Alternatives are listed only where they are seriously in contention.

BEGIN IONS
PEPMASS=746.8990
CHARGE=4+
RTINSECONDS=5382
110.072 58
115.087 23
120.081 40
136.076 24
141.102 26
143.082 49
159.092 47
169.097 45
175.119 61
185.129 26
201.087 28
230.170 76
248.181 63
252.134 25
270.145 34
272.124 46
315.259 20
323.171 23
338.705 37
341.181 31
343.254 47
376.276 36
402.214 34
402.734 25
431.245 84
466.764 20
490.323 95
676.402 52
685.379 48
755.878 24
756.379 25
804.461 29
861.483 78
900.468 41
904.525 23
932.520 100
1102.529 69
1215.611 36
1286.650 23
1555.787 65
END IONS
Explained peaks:
y1 +R	175.119
y5	685.379
y7 +NT	900.468
y9 +SD	1102.529
y10 +L	1215.611
y11 +A	1286.650
y14 +PAT	1555.787
b1 +[TMT6plex]-I	343.254
b2 +F	490.323
b3 +W	676.402
b4 +Q	804.461
b5 +G	861.483
b6 +A	932.520
a1	315.259
a6	904.525
int. AA-CO	115.087
int. PA-CO	141.102
int. AA	143.082
int. PA	169.097
int. AI	185.129
int. AE	201.087
int. PAT-H2O	252.134
int. PAT	270.145
int. AAE	272.124
int. PATA	341.181
Imm-H	110.072
Imm-F	120.081
Imm-Y	136.076
Imm-W	159.092
tag ion	230.170
Suggested sequence: [TMT6plex]-IFWQGAIAAEIPATALSDNTPIYHR 99%
Mods: a TMT 6/10/11-plex tag on the N-terminus
Chemical formula: C135[13C]4H211N34[15N]O38
Calculated monoisotopic mass: 2983.5759 Da
Error: -3.0 ppm
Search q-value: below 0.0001
Source protein: Phosphoribosylformylglycinamidine synthase subunit PurL (purL, Q55041)
Protein positions: 355-379
Neutral mass: 2983.567 Da

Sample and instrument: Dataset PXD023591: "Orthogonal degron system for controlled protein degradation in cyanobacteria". The sample was sourced from Synechococcus elongatus PCC 7942 = FACHB-805. Recorded for this sample: strain: PCC 7942; method: TMT labelling, nanoLC-MS/MS Q Exactive HF-X, HCD DDA; mixed conditions: uninduced, 2 h induced, 4 h induced degron system (3 replicates each). Proteolysis was carried out with trypsin.